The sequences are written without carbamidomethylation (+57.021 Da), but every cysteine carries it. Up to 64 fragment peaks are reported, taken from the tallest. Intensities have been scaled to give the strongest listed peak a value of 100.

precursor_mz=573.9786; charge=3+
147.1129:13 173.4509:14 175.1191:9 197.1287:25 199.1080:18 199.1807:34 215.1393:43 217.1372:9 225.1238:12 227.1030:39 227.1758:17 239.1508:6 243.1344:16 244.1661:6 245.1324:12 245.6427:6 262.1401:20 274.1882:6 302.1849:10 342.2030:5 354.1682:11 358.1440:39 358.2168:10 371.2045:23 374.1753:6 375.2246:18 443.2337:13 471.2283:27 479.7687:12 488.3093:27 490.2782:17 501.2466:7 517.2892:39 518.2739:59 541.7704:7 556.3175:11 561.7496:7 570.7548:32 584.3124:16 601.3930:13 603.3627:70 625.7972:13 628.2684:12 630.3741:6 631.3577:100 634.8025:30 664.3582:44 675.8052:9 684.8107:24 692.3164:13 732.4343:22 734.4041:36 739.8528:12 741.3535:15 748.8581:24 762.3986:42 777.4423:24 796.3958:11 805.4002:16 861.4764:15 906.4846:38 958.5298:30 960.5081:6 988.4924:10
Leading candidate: VRDFIMPEMILLDK (99%)
Modified residues: none; Molecular formula: C78H130N18O21S2; Theoretical neutral mass: 1718.9099 Da; Share of listed intensity explained: 48%; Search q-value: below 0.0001; From protein: Peptidase, U32 family (yegQ, D5RCV1); Residues: 362-375; Protein's organism: Fusobacterium nucleatum; Stretches of unproven order: V1-D3
Fragment matches: 147.1129 [y1 +K], 262.1401 [y2 +D], 375.2246 [y3 +L], 488.3093 [y4 +L], 601.3930 [y5 +I], 732.4343 [y6 +M], 861.4764 [y7 +E], 958.5298 [y8 +P], 479.7687 [y8 2+], 371.2045 [b3 +VRD], 518.2739 [b4 +F], 631.3577 [b5 +I], 762.3986 [b6 +M], 988.4924 [b8 +PE], 239.1508 [b2-NH3], 501.2466 [b4-NH3], 490.2782 [a4], 603.3627 [a5], 734.4041 [a6], 342.2030 [int LLD], 358.1440 [int MPE], 358.2168 [int MIL], 374.1753 [int EMI], 471.2283 [int IMPE], 584.3124 [int PEMIL]
Further peaks fit a co-eluting peptide: EIELFGWVR/2 at m/z 574.81, with 175.1191 [y1], 243.1344 [b2], 274.1882 [y2], 517.2892 [y4], 664.3582 [y5], 777.4423 [y6], 906.4846 [y7]

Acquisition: The analysed material came from Fusobacterium nucleatum subsp. nucleatum ATCC 23726. Conditions of this sample: strain: ATCC 23726; material: cells; genome: NZ_CP028109.1. Digest: trypsin. Spectra were acquired by HCD fragmentation; the instrument was Orbitrap Fusion.